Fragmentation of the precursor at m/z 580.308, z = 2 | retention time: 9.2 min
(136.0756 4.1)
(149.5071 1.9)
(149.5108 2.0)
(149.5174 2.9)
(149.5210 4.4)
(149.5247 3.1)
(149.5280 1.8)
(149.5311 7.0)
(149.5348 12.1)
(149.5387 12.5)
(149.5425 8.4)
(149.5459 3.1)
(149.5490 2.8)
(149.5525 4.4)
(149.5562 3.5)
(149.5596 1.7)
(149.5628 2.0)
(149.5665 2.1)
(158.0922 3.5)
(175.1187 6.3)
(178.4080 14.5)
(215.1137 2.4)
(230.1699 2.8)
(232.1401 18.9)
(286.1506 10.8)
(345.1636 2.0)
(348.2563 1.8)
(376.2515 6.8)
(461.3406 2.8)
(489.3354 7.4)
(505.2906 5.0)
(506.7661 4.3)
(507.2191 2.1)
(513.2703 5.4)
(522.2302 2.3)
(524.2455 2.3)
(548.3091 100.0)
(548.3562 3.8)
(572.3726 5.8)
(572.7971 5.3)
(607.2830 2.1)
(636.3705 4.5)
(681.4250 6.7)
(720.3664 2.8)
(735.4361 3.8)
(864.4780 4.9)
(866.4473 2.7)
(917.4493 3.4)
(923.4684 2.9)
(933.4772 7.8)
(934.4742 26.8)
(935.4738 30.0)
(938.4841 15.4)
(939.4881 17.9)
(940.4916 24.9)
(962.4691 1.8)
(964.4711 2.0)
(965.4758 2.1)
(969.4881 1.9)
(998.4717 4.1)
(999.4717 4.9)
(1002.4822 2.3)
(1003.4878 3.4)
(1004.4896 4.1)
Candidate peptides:
1) [+304.2071]-ALM[+15.9949]YEGR (confidence 75%)
Precursor neutral mass: 1158.601 Da
What each peak is:
ion	m/z
y1	175.1187
y2	232.1401
y4	524.2455
b1	376.2515
b2	489.3354
b3	636.3705
y1-NH3	158.0922
y2-NH3	215.1137
y4-NH3	507.2191
y5-CH4SO	607.2830
y6-CH4SO	720.3664
b3-CH4SO	572.3726
b4-CH4SO	735.4361
b5-CH4SO	864.4780
a1	348.2563
a2	461.3406
prec-CH4SO++	548.3091
Imm-Y	136.0756

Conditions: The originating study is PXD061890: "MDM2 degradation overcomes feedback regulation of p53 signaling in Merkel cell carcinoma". The biological source of the sample is Homo sapiens. Proteins were proteolysed with trypsin. Spectra from Orbitrap Fusion Lumos, fragmentation method HCD.